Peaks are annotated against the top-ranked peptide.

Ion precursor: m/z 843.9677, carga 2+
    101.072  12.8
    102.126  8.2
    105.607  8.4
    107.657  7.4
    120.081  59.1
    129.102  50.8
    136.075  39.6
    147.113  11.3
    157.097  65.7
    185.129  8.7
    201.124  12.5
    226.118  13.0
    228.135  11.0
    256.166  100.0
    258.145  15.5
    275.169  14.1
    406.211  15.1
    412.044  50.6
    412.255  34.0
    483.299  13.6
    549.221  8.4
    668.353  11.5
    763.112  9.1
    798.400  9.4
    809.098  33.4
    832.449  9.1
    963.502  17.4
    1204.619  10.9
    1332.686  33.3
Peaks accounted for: y1 147.11, y2 275.17, y3 406.21, y7 832.45, y8 963.50, y10 1204.62, y12 1332.69, b1 157.10, b2 256.17, b4 412.26, b5 483.30, y2-NH3 258.15, a1 129.10, int AL 185.13, int VGA 228.14, immonium Q 101.07
Best match: [Carbamyl]-IVVGALQMAEILMQK, 0.99
PTMs: carbamylation on the N-terminus
Elemental formula: C74H131N19O21S2
Calculated monoisotopic mass: 1685.9208 Da
Explained intensity: 61%
Cleavages seen: 10 of 14
Protein match: E3 ubiquitin-protein ligase TRIP12 (TRIP12, Q14669)
Measured neutral mass: 1685.921 Da

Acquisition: This one is from Homo sapiens. Conditions of this sample: material: cell line; strain: TOV112DR. Digest: trypsin. Acquired with HCD fragmentation.